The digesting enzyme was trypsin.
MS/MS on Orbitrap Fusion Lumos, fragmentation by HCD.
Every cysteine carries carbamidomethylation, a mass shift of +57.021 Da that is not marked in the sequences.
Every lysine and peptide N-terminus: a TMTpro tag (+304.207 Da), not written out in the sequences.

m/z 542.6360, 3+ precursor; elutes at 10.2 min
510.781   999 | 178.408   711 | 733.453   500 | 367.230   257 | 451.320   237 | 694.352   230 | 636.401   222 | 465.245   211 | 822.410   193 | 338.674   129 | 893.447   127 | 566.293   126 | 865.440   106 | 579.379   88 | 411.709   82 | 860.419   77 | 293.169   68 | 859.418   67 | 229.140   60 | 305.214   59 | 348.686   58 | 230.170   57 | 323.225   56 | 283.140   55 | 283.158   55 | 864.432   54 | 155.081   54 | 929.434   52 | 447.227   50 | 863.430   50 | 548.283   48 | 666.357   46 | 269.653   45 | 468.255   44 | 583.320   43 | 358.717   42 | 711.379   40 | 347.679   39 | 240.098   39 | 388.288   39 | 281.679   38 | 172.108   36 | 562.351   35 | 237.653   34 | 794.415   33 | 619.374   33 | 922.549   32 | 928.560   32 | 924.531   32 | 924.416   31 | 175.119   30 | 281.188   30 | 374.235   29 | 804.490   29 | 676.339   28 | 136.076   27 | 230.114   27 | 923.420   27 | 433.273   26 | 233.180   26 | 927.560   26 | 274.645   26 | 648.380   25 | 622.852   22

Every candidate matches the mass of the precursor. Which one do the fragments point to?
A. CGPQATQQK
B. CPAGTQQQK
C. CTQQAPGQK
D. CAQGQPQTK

C, namely CTQQAPGQK. b and y ions matched to peaks: 3 for A, 3 for B, 11 for C and 2 for D.

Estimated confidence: 0.99
Peak identities:
733.453 → y4+
367.230 → y4++
451.320 → y1+
694.352 → b3+
636.401 → y3+
465.245 → b1+
822.410 → b4+
893.447 → b5+
566.293 → b2+
579.379 → y2+
305.214 → intact tag
283.140 → internal PGQ
548.283 → b2-H2O+
666.357 → a3+
358.717 → y4-NH3++
281.679 → y2-NH3++
562.351 → y2-NH3+
794.415 → a4+
619.374 → y3-NH3+
804.490 → y5+
676.339 → b3-H2O+